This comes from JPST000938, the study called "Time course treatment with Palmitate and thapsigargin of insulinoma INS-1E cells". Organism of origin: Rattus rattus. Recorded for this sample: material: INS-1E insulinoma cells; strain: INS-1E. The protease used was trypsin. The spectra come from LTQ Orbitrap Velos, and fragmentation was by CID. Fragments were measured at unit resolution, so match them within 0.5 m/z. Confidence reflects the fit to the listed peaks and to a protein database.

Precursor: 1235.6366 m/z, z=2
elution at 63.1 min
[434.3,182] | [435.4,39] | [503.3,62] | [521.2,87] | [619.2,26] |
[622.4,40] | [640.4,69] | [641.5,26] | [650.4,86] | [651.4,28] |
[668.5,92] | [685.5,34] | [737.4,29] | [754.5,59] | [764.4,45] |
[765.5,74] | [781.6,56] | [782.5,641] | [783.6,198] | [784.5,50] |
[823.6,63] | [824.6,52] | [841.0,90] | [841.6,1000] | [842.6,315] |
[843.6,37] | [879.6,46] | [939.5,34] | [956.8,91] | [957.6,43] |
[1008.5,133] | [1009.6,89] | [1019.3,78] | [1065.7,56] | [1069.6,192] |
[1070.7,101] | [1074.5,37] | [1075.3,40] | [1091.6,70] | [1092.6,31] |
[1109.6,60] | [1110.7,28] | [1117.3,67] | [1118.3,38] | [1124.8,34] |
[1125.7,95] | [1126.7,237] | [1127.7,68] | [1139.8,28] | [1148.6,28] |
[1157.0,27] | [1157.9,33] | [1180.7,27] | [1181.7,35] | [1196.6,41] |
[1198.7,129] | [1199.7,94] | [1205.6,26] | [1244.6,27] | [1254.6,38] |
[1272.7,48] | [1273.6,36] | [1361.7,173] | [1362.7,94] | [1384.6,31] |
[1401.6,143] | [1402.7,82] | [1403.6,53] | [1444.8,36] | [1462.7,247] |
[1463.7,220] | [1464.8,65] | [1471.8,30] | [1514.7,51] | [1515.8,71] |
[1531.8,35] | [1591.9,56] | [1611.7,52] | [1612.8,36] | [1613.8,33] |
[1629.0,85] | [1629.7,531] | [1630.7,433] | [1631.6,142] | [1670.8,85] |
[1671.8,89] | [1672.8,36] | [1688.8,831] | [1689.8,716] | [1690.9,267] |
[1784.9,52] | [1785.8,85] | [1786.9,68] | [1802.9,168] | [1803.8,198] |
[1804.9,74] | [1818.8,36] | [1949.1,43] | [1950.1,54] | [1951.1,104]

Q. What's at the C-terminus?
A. That is arginine (R).

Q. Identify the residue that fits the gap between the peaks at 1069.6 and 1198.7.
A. The observed gap, 129.1, agrees with the residue mass of glutamate (E), 129.0.

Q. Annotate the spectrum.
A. 841.6 [y4+], 1069.6 [y6+ +LD], 1198.7 [y7+ +E], 1361.7 [y8+ +Y], 1462.7 [y9+ +T], 1591.9 [y10+ +E], 1688.8 [y11+ +P], 1802.9 [y12+ +N], 434.3 [b1+ +[+304.2054]-E], 521.2 [b2+ +S], 668.5 [b3+ +F], 782.5 [b4+ +N], 1008.5 [b6+ +PE], 1109.6 [b7+ +T], 1272.7 [b8+ +Y], 1401.6 [b9+ +E], 1514.7 [b10+ +L], 1629.7 [b11+ +D], 823.6 [y4-H2O+], 939.5 [y5-NH3+], 1180.7 [y7-H2O+], 1181.7 [y7-NH3+], 1444.8 [y9-H2O+], 1670.8 [y11-H2O+], 1784.9 [y12-H2O+], 1785.8 [y12-NH3+], 503.3 [b2-H2O+], 650.4 [b3-H2O+], 764.4 [b4-H2O+], 765.5 [b4-NH3+], 1091.6 [b7-H2O+], 1254.6 [b8-H2O+], 1384.6 [b9-NH3+], 1611.7 [b11-H2O+], 640.4 [a3+], 754.5 [a4+], 1244.6 [a8+], 435.4 [b1+ 13C], 783.6 [b4+ 13C], 842.6 [y4+ 13C], 1009.6 [b6+ 13C], 1070.7 [y6+ 13C], 1110.7 [b7+ 13C], 1199.7 [y7+ 13C], 1273.6 [b8+ 13C], 1362.7 [y8+ 13C], 1402.7 [b9+ 13C], 1463.7 [y9+ 13C], 1630.7 [b11+ 13C], 1671.8 [y11-H2O+ 13C], 1689.8 [y11+ 13C], 1786.9 [y12-NH3+ 13C], 1803.8 [y12+ 13C]

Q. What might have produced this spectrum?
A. [+304.2054]-ESFNPETYELDK[+304.2054]SFR, 0.99

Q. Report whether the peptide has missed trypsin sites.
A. Cleavage was missed after K12, for a total of 1.

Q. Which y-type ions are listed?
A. y4, y6, y7, y8, y9, y10, y11 and y12.

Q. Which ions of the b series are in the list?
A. b1, b2, b3, b4, b6, b7, b8, b9, b10 and b11.